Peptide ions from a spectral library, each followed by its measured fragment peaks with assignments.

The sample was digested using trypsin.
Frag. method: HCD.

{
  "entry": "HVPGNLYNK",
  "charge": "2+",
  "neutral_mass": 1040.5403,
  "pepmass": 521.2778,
  "peaks": [[110.072,667,"Imm-H"],[112.087,121],[115.087,101],[120.081,127],[129.103,999,"y(1)-H2O"],[130.087,179,"y(1)-NH3"],[136.076,280,"Imm-Y"],[138.067,73],[147.113,297,"y(1)"],[155.082,48],[158.093,89],[164.119,143],[175.120,317],[185.166,82],[189.088,46],[209.140,949,"a(2)"],[217.135,67],[227.115,79],[237.136,421,"b(2)"],[245.129,87],[258.146,61],[261.157,72,"y(2)"],[264.151,45],[269.125,168,"int(PGN)"],[275.209,122],[276.166,46],[305.160,73],[330.190,43],[341.198,65],[354.216,94],[358.185,201],[382.210,115,"int(PGNL)"],[410.725,44],[424.220,80,"y(3)"],[455.310,59],[497.765,47],[500.252,53],[502.260,64],[510.269,91],[511.268,106],[512.260,85],[512.802,50],[517.279,85],[519.336,287],[527.295,873],[545.273,69,"int(PGNLY)"],[579.341,60],[584.318,63],[587.318,79],[624.350,59],[681.370,521],[727.377,51],[742.390,52],[743.424,172],[771.417,244],[788.409,88],[789.399,43],[803.404,43],[805.423,362,"y(7)"],[807.419,79],[813.425,94],[864.436,58],[882.454,66],[899.512,93]]
}
Certainty: 99%

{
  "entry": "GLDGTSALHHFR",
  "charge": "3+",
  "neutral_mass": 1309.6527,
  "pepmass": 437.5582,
  "peaks": [[110.072,960,"Imm-H"],[112.088,75,"Imm-R-NH3"],[115.087,93],[120.081,661,"Imm-F"],[127.087,189],[129.103,999],[130.067,81],[130.087,366],[131.081,91],[136.076,547],[141.103,81],[143.119,831,"a(2)"],[147.113,561],[155.082,149],[157.134,283],[158.092,89,"y(1)-NH3"],[159.077,81],[159.094,90],[167.095,92],[169.134,92],[171.114,163,"b(2)"],[173.130,121],[175.120,845,"y(1)"],[178.062,81],[183.150,98],[185.130,90],[185.166,232],[187.145,95],[195.089,271],[195.115,92],[197.129,123],[199.181,143],[201.125,168],[204.135,151],[213.160,81],[226.157,82],[227.104,75],[240.136,171],[244.167,255],[288.207,79],[312.179,76],[322.191,211,"y(2)"],[324.157,240],[353.222,81],[387.274,92],[409.247,143],[409.664,102],[414.275,91],[425.270,87],[439.252,85],[459.247,267,"y(3)"],[496.302,246],[500.289,80],[524.336,75],[596.309,261,"y(4)"],[613.374,118],[618.350,95],[689.363,187],[690.375,82],[709.392,120,"y(5)"],[717.404,108],[775.384,138],[867.469,107,"y(7)"],[902.488,76]]
}
Certainty: 99%

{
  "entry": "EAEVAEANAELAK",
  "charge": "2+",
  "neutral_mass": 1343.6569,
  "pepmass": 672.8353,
  "peaks": [[110.072,324],[120.081,151],[129.103,999,"y(1)-H2O"],[130.051,97],[130.087,276,"y(1)-NH3"],[136.076,404],[143.118,105,"int(VA-CO)"],[147.114,450,"y(1)"],[155.082,245],[157.097,133],[171.114,118,"int(VA)"],[173.093,320,"a(2)"],[175.120,246],[181.097,74],[183.077,398,"b(2)-H2O"],[183.112,147],[186.088,113,"int(AN)"],[187.144,84],[199.109,73],[201.088,570,"b(2)"],[201.123,171,"y(2)-NH3"],[218.151,107,"y(2)"],[229.094,91],[229.120,97,"int(EV)"],[235.072,85],[240.136,123],[244.167,93],[258.146,241],[276.158,119],[279.098,439],[282.147,82,"int(AEV-H2O)"],[284.126,105],[288.203,73],[300.159,135,"int(AEV)"],[312.120,302,"b(3)-H2O"],[330.131,393,"b(3)"],[331.236,134,"y(3)"],[383.196,127],[386.167,81,"int(AEAN)"],[411.190,140,"b(4)-H2O"],[460.281,75,"y(4)"],[531.317,81,"y(5)"],[559.317,89],[577.324,111],[593.297,74],[609.317,178],[610.312,74],[645.366,130,"y(6)"],[654.315,93],[658.319,84],[699.344,74],[716.397,335,"y(7)"],[740.362,173],[772.416,176],[845.440,348,"y(8)"],[859.454,149],[869.401,170],[877.471,85],[916.478,665,"y(9)"],[930.488,133],[1015.546,190,"y(10)"],[1065.543,74],[1089.488,90],[1102.532,153]]
}
Certainty: 99%